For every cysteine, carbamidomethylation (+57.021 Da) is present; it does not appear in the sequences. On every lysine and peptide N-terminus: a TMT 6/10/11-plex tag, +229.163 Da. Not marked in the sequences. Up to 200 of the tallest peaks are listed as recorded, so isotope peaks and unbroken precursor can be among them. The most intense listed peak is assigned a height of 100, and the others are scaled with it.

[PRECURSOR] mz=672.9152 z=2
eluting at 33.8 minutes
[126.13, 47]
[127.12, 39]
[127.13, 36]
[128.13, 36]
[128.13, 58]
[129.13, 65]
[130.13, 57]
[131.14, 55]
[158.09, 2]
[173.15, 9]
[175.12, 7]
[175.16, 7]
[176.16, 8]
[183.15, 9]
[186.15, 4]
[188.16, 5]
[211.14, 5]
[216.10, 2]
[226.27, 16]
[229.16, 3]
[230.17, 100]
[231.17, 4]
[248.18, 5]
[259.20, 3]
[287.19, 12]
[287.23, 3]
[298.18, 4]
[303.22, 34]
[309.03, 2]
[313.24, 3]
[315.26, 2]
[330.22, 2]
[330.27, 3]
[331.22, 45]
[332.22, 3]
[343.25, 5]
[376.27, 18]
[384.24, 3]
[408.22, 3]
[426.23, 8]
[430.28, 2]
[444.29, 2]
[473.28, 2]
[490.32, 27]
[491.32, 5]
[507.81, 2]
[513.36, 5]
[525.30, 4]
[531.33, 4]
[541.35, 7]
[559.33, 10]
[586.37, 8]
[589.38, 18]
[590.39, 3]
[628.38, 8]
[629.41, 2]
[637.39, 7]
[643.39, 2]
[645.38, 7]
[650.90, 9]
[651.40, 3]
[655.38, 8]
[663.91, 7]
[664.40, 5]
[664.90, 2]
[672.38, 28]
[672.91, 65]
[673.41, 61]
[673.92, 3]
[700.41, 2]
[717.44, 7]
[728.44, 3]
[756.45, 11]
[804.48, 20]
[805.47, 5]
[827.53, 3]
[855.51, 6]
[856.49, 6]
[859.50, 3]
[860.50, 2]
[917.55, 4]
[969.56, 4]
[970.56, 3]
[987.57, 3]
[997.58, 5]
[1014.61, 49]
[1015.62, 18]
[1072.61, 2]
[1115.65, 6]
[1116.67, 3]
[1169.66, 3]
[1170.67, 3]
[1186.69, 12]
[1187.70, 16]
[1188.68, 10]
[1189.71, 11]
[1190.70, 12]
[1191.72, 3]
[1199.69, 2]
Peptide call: TPLSQVNK (almost certain, 99%)
Elemental formula: C54[13C]8H107N13[15N]2O17 | Mass error: -1.5 ppm | Bond coverage: 7 of 7 | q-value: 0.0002 | Residues the ladder does not order: none
Ion assignments:
126.13 → reporter
127.12 → reporter
127.13 → reporter
128.13 → reporter
128.13 → reporter
129.13 → reporter
130.13 → reporter
131.14 → reporter
183.15 → internal PL-28
211.14 → internal PL
216.10 → internal SQ
230.17 → tag ion
231.17 → tag ion 13C
298.18 → internal PLS
303.22 → a1
331.22 → b1
332.22 → b1 13C
376.27 → y1
426.23 → internal PLSQ
473.28 → y2-17
490.32 → y2
491.32 → y2 13C
507.81 → y7^2+
513.36 → a3
525.30 → internal PLSQV
541.35 → b3
589.38 → y3
590.39 → y3 13C
628.38 → b4
663.91 → prec-18^2+
664.40 → prec-18^2+ 13C
672.91 → prec^2+
673.41 → prec^2+ 13C
673.92 → prec^2+ 13C2
700.41 → y4-17
717.44 → y4
756.45 → b5
804.48 → y5
855.51 → b6
917.55 → y6
969.56 → b7
970.56 → b7 13C
997.58 → y7-17
1014.61 → y7
1015.62 → y7 13C

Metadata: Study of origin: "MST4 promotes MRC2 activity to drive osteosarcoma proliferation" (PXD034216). The analysed material came from Homo sapiens. Recorded for this sample: strain: SaOS-2; material: osteosarcoma cells; tmt mix: MST4 overexpression and empty vector control, three replicates each. The proteins were cleaved with trypsin. The instrument was Orbitrap Fusion, and the fragmentation method was HCD.